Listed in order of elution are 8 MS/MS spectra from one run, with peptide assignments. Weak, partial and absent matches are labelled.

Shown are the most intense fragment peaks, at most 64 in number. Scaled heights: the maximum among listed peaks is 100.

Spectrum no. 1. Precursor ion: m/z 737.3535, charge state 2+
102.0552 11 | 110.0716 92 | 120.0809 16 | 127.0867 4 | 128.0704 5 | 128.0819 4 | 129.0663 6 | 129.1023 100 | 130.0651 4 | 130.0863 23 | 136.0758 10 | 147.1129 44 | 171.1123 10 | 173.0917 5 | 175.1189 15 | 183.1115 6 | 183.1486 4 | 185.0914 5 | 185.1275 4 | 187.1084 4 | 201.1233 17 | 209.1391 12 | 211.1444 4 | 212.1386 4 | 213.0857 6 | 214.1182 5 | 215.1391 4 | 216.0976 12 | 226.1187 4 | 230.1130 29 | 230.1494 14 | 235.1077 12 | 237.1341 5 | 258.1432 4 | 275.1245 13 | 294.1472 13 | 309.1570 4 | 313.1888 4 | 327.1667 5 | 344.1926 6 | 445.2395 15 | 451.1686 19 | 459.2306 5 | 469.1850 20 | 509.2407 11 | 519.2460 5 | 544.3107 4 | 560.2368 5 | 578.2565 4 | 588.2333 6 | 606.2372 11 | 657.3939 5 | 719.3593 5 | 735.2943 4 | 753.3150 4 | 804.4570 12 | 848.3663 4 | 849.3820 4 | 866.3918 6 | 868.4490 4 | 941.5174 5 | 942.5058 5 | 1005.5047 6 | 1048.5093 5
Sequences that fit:
1. EW(ox)HHFLVTNM(ox)K (confidence 0.60)
2. EWH(ox)HFLVTNM(ox)K (confidence 0.15)
Precursor neutral mass: 1472.692 Da
Ions assigned under the best match:
* 102.0552 = a_1
* 110.0716 = imm(H)
* 120.0809 = imm(F)
* 129.1023 = y_1-18
* 130.0863 = y_1-17
* 147.1129 = y_1
* 183.1115 = internal-VT-18
* 201.1233 = internal-VT
* 216.0976 = internal-TN
* 230.1494 = y_2-64
* 275.1245 = internal-HH
* 294.1472 = y_2
* 344.1926 = y_3-64
* 445.2395 = y_4-64
* 451.1686 = b_3-18
* 469.1850 = b_3
* 509.2407 = y_4
* 544.3107 = y_5-64
* 588.2333 = b_4-18
* 606.2372 = b_4
* 657.3939 = y_6-64
* 735.2943 = b_5-18
* 753.3150 = b_5
* 804.4570 = y_7-64
* 866.3918 = b_6
* 868.4490 = y_7
* 941.5174 = y_8-64
* 1005.5047 = y_8
* 1048.5093 = b_8-18

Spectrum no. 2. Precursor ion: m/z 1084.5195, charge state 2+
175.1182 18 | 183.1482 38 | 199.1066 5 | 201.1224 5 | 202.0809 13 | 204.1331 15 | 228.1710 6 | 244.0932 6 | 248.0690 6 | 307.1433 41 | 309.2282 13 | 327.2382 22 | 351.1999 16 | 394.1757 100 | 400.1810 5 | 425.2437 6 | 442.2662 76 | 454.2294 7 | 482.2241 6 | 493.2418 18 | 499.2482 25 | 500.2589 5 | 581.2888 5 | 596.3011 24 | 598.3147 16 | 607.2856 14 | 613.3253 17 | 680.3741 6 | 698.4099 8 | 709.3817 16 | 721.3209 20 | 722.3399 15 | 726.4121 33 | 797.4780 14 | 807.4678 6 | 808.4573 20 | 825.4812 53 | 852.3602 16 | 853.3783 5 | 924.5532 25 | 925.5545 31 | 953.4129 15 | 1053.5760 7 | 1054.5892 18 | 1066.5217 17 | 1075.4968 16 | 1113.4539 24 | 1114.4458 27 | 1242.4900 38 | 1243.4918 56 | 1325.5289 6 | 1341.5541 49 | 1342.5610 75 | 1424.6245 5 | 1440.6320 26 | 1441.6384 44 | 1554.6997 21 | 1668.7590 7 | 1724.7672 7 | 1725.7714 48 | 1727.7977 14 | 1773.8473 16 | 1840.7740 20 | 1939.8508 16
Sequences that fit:
1. KVVDGNLVVEC(cam)TMNNVSC(cam)K at M+2 (confidence 0.99)
Modified residues: carbamidomethylation on C11 and carbamidomethylation on C18; Monoisotopic mass: 2165.0279 Da; Taxon: Taeniopygia guttata; Precursor neutral mass: 2167.024 Da (M+2 peak)
Ions assigned:
* 228.1710 = b_2
* 248.0690 = internal-SC(cam)
* 307.1433 = y_2
* 309.2282 = b_3-18
* 327.2382 = b_3
* 394.1757 = y_3
* 400.1810 = internal-DGNL
* 425.2437 = b_4-17
* 442.2662 = b_4
* 493.2418 = y_4
* 596.3011 = b_6-17
* 598.3147 = b_11-18^2
* 607.2856 = y_5
* 613.3253 = b_6
* 709.3817 = b_7-17
* 721.3209 = y_6
* 726.4121 = b_7
* 807.4678 = b_8-18
* 808.4573 = b_8-17
* 825.4812 = b_8
* 852.3602 = y_7
* 924.5532 = b_9
* 925.5545 = b_9 isotope
* 953.4129 = y_8
* 1053.5760 = b_10
* 1113.4539 = y_9
* 1242.4900 = y_10
* 1243.4918 = y_10 isotope
* 1341.5541 = y_11
* 1342.5610 = y_11 isotope
* 1440.6320 = y_12
* 1441.6384 = y_12 isotope
* 1724.7672 = y_15
* 1725.7714 = y_15 isotope

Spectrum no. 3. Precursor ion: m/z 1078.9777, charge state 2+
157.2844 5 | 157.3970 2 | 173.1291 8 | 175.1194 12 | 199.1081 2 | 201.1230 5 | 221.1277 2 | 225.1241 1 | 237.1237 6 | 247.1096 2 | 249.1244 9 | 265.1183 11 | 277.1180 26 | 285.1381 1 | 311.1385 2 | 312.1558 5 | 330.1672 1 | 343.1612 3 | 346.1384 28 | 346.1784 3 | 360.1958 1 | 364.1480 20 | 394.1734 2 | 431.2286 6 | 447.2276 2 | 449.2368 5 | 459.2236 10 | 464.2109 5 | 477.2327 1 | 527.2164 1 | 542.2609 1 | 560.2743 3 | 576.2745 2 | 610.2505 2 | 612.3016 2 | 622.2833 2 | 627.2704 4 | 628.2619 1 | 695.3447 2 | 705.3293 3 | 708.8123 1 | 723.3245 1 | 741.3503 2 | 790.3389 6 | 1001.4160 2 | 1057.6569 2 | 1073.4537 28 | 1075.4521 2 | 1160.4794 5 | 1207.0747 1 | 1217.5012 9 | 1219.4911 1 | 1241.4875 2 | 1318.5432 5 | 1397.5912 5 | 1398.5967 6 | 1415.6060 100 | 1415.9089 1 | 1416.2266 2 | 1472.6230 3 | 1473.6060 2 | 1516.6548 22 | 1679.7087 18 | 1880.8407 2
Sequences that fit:
1. FESIYTPTGSPGEYYSSDR at M+1 (confidence 0.99)
Modified residues: none; Monoisotopic mass: 2154.9382 Da; Taxon: Taeniopygia guttata; Precursor neutral mass: 2155.941 Da (M+1 peak)
Ions assigned:
* 173.1291 = internal-SI-28
* 175.1194 = y_1
* 199.1081 = internal-TP
* 201.1230 = internal-SI
* 237.1237 = internal-YT-28
* 247.1096 = internal-YT-18
* 249.1244 = a_2
* 265.1183 = internal-YT
* 277.1180 = b_2
* 312.1558 = internal-ESI-18
* 330.1672 = internal-ESI
* 343.1612 = internal-PTGS
* 346.1384 = b_3-18
* 364.1480 = b_3
* 449.2368 = a_4
* 459.2236 = b_4-18
* 464.2109 = y_4
* 477.2327 = b_4
* 610.2505 = y_5-17
* 622.2833 = b_5-18
* 627.2704 = y_5
* 723.3245 = b_6-18
* 741.3503 = b_6
* 790.3389 = y_6
* 1073.4537 = y_9
* 1160.4794 = y_10
* 1217.5012 = y_11
* 1318.5432 = y_12
* 1397.5912 = y_13-18
* 1398.5967 = y_13-17
* 1415.6060 = y_13
* 1516.6548 = y_14
* 1679.7087 = y_15

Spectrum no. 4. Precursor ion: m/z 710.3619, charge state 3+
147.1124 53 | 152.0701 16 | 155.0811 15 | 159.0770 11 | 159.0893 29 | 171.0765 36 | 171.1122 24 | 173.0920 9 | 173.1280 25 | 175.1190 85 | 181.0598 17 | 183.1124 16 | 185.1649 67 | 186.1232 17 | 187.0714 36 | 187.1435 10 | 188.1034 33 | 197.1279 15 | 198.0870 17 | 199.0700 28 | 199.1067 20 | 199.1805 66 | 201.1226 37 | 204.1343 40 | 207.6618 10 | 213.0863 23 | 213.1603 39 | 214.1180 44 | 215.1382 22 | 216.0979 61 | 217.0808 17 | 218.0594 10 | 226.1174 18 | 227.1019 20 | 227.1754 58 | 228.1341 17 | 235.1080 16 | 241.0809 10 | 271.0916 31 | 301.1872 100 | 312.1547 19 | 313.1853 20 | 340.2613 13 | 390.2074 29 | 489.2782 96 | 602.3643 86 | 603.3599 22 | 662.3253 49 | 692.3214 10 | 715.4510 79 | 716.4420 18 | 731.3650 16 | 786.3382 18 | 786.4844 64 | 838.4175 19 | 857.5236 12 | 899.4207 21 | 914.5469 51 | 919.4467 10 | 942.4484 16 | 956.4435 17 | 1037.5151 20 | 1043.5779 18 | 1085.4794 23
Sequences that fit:
1. KPDVEGC(cam)LGEEGAALIVQSR at M+1 (confidence 0.99)
Modified residues: carbamidomethylation on C7; Monoisotopic mass: 2127.0630 Da; Taxon: Taeniopygia guttata; Precursor neutral mass: 2128.064 Da (M+1 peak)
Ions assigned:
* 175.1190 = y_1
* 312.1547 = internal-PDV
* 313.1853 = a_3
* 390.2074 = y_3
* 489.2782 = y_4
* 602.3643 = y_5
* 715.4510 = y_6
* 786.3382 = b_7
* 786.4844 = y_7
* 857.5236 = y_8
* 899.4207 = b_8
* 914.5469 = y_9
* 956.4435 = b_9
* 1043.5779 = y_10
* 1085.4794 = b_10

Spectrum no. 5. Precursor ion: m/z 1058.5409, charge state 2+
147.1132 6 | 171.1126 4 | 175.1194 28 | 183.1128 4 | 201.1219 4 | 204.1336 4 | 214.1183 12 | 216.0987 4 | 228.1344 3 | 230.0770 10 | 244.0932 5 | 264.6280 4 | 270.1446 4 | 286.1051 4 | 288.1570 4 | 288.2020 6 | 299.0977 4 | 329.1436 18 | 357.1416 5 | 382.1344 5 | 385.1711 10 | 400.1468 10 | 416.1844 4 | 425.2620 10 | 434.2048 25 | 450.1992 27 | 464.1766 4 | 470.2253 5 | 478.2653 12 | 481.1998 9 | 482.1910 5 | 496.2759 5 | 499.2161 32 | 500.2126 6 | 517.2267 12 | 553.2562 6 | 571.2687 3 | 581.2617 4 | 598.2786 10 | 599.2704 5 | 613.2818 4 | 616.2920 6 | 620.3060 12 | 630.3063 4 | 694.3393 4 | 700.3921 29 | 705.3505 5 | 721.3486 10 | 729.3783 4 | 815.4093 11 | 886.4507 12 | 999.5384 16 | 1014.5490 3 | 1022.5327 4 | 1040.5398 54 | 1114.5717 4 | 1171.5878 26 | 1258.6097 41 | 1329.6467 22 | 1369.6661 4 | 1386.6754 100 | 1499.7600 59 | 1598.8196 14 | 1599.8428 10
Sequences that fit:
1. VNDSTVLGASGDLADFQHLR at M+1 (confidence 0.90)
Modified residues: none; Monoisotopic mass: 2114.0392 Da; Precursor neutral mass: 2115.067 Da (M+1 peak)
Ions assigned:
* 171.1126 = internal-LG
* 175.1194 = y_1
* 183.1128 = internal-TV-18
* 201.1219 = internal-TV
* 214.1183 = b_2
* 216.0987 = internal-GAS
* 230.0770 = internal-ND
* 270.1446 = internal-STV-18
* 288.1570 = internal-STV
* 288.2020 = y_2
* 329.1436 = b_3
* 416.1844 = b_4
* 425.2620 = y_3
* 499.2161 = b_5-18
* 517.2267 = b_5
* 598.2786 = b_6-18
* 599.2704 = b_6-17
* 616.2920 = b_6
* 700.3921 = y_5
* 729.3783 = b_7
* 815.4093 = y_6
* 886.4507 = y_7
* 999.5384 = y_8
* 1114.5717 = y_9
* 1171.5878 = y_10
* 1258.6097 = y_11
* 1329.6467 = y_12
* 1369.6661 = y_13-17
* 1386.6754 = y_13
* 1499.7600 = y_14
* 1598.8196 = y_15

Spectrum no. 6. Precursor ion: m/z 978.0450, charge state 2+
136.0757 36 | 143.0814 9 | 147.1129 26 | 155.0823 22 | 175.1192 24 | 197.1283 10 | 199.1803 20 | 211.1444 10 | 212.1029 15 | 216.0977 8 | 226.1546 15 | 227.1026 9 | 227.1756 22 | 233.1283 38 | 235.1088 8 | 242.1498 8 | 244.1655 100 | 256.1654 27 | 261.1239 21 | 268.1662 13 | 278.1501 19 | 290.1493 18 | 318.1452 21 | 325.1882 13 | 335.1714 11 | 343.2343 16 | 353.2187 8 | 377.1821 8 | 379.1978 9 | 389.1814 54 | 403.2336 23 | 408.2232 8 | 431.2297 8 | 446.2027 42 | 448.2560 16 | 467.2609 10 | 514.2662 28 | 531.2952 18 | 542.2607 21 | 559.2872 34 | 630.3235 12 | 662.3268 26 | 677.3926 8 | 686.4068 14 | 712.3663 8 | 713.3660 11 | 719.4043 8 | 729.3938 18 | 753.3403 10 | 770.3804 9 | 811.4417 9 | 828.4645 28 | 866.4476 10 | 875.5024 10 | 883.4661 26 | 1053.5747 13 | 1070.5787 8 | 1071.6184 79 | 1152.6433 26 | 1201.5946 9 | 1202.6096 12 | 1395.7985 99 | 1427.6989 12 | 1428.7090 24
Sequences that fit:
1. IGPYQPNIPVGVNYVVPK at M+1 (confidence 0.99)
Modified residues: none; Monoisotopic mass: 1953.0724 Da; Taxon: Taeniopygia guttata; Precursor neutral mass: 1954.075 Da (M+1 peak)
Ions assigned:
* 136.0757 = imm(Y)
* 147.1129 = y_1
* 226.1546 = y_2-18
* 244.1655 = y_2
* 256.1654 = internal-VGV
* 268.1662 = b_3
* 318.1452 = internal-GPY
* 325.1882 = internal-PNI
* 343.2343 = y_3
* 353.2187 = internal-PVGV
* 377.1821 = internal-VNY
* 389.1814 = internal-PYQ
* 403.2336 = a_4
* 431.2297 = b_4
* 446.2027 = internal-GPYQ
* 467.2609 = internal-PVGVN
* 531.2952 = a_5
* 542.2607 = b_5-17
* 559.2872 = b_5
* 630.3235 = internal-PVGVNY
* 713.3660 = internal-PYQPNI
* 719.4043 = y_6
* 770.3804 = b_7
* 866.4476 = b_8-17
* 875.5024 = y_8
* 883.4661 = b_8
* 1071.6184 = y_10
* 1395.7985 = y_13

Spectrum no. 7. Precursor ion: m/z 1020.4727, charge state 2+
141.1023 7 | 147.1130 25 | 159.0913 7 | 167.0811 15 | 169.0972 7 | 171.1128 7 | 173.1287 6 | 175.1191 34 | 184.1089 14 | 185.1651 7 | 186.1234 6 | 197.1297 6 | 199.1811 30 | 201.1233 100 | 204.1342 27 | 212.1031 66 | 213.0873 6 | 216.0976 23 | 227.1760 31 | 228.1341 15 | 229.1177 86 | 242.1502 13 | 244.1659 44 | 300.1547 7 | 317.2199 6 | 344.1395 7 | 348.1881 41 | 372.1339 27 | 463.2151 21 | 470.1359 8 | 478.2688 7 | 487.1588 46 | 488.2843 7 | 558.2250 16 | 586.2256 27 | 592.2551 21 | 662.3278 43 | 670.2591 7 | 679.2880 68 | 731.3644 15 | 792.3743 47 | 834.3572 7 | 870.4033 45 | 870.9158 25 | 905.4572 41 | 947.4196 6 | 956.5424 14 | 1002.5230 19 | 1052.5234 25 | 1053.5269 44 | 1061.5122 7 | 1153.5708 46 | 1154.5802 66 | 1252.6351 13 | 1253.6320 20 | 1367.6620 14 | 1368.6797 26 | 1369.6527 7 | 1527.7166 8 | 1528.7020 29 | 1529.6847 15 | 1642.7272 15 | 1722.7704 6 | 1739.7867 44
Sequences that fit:
1. DLAPN(deam)C(cam)DVTFLLSEDGSGK at M+1 (confidence 0.90)
Modified residues: deamidation on N5 and carbamidomethylation on C6; Monoisotopic mass: 2037.9201 Da; Taxon: Taeniopygia guttata; Precursor neutral mass: 2038.931 Da (M+1 peak)
Ions assigned:
* 141.1023 = internal-AP-28
* 147.1130 = y_1
* 169.0972 = internal-AP
* 186.1234 = y_2-18
* 199.1811 = internal-LL-28
* 201.1233 = a_2
* 204.1342 = y_2
* 213.0873 = internal-PN(deam)
* 227.1760 = internal-LL
* 229.1177 = b_2
* 300.1547 = b_3
* 348.1881 = y_4
* 463.2151 = y_5
* 592.2551 = y_6
* 679.2880 = y_7
* 792.3743 = y_8
* 870.4033 = y_16^2
* 905.4572 = y_9
* 1052.5234 = y_10
* 1053.5269 = y_10 isotope
* 1153.5708 = y_11
* 1154.5802 = y_11 isotope
* 1252.6351 = y_12
* 1253.6320 = y_12 isotope
* 1367.6620 = y_13
* 1527.7166 = y_14
* 1642.7272 = y_15
* 1722.7704 = y_16-17
* 1739.7867 = y_16

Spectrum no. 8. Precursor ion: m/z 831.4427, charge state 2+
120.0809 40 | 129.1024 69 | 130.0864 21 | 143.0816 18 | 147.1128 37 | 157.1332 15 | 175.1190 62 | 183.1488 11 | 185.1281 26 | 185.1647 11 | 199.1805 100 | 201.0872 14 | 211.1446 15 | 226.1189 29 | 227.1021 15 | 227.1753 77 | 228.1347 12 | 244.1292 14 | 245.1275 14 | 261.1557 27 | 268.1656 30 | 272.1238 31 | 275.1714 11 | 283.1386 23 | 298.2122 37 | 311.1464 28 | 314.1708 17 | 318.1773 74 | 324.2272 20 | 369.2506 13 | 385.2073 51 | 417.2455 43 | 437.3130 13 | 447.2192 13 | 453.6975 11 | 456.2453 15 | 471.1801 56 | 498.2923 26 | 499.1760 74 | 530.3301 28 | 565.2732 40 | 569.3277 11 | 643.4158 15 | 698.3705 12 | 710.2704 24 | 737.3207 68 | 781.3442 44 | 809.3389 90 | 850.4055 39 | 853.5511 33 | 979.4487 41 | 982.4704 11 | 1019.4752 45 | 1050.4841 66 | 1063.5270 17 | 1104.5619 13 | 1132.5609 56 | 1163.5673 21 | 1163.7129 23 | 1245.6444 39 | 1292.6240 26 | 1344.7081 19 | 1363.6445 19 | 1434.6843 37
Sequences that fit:
1. IIAAQ(deam)LAEIGDQFDR at M+1 (confidence 0.90)
Modified residues: deamidation on Q5; Monoisotopic mass: 1659.8468 Da; Taxon: Taeniopygia guttata; Precursor neutral mass: 1660.871 Da (M+1 peak)
Ions assigned:
* 120.0809 = imm(F)
* 175.1190 = y_1
* 199.1805 = a_2
* 227.1753 = b_2
* 272.1238 = internal-AAQ(deam)
* 298.2122 = b_3
* 314.1708 = internal-AQ(deam)L
* 369.2506 = b_4
* 385.2073 = internal-IAAQ(deam)
* 498.2923 = b_5
* 565.2732 = y_4
* 737.3207 = y_6
* 850.4055 = y_7
* 979.4487 = y_8
* 1050.4841 = y_9
* 1163.5673 = y_10
* 1363.6445 = y_12
* 1434.6843 = y_13

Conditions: Source organism: Taeniopygia guttata. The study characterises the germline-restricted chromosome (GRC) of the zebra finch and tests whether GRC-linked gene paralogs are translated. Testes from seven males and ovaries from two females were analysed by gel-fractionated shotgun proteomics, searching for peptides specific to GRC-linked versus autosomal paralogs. Sample conditions: run type: fraction series; extract: RIPA buffer protein extract, SDS-PAGE in-gel tryptic digest. Digestion: trypsin. Fragmentation: HCD; instrument: Q Exactive.